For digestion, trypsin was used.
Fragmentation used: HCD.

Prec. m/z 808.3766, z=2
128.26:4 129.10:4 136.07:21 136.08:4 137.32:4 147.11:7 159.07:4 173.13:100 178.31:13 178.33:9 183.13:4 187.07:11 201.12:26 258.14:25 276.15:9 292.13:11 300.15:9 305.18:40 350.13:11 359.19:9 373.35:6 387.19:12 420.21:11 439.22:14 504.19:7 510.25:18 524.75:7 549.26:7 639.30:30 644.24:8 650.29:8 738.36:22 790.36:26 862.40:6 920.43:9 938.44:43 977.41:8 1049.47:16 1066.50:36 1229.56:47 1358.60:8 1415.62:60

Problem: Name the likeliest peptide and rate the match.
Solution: SIGEYQEAVEAYEK
Assignment confidence: almost certain

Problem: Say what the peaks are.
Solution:
m/z 173.13: a2
m/z 1415.62: y12
m/z 1229.56: y10
m/z 938.44: y8
m/z 1066.50: y9
m/z 639.30: y5
m/z 201.12: b2
m/z 258.14: b3
m/z 738.36: y6
m/z 136.07: imm(Y)
m/z 510.25: y4
m/z 1049.47: y9-17
m/z 439.22: y3
m/z 387.19: b4
m/z 292.13: internal YQ
m/z 350.13: internal GEY
m/z 187.07: internal GE
m/z 276.15: y2
m/z 920.43: y8-18
m/z 359.19: a4
m/z 300.15: internal IGE
m/z 1358.60: y11
m/z 147.11: y1
m/z 524.75: y9-18^2+
m/z 159.07: internal GE-28
m/z 129.10: y1-18

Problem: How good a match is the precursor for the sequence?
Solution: Error in ppm: -1.7 (calculated m/z 808.3779).